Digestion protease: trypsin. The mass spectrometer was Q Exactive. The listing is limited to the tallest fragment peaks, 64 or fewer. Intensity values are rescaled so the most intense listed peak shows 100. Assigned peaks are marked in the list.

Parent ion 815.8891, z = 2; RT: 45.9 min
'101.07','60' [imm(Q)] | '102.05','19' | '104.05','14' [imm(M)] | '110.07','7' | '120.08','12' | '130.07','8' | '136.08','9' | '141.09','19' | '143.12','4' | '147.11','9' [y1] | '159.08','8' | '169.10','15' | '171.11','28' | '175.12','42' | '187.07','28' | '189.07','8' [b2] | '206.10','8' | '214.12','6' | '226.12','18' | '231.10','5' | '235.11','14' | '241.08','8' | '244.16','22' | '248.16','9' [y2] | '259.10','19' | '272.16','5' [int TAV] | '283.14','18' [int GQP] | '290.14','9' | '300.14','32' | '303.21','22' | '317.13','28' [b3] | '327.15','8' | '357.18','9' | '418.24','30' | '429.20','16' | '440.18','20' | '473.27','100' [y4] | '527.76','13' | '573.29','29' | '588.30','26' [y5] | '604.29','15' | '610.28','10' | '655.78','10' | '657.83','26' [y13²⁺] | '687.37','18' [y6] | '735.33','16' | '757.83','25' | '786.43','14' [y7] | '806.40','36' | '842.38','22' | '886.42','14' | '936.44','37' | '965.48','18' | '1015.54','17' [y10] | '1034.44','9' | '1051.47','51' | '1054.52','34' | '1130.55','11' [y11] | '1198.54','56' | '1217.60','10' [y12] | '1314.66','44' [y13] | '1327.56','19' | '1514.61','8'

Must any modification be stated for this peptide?
No.

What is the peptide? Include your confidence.
MGQPSDGTAVVDPQTK
Assignment confidence: 99%

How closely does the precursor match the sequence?
Expected m/z 815.8907; deviation -2.0 ppm.

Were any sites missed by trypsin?
No.

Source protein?
Choline dehydrogenase (CHDH, A0A8V1ADH7), residues 640 to 655.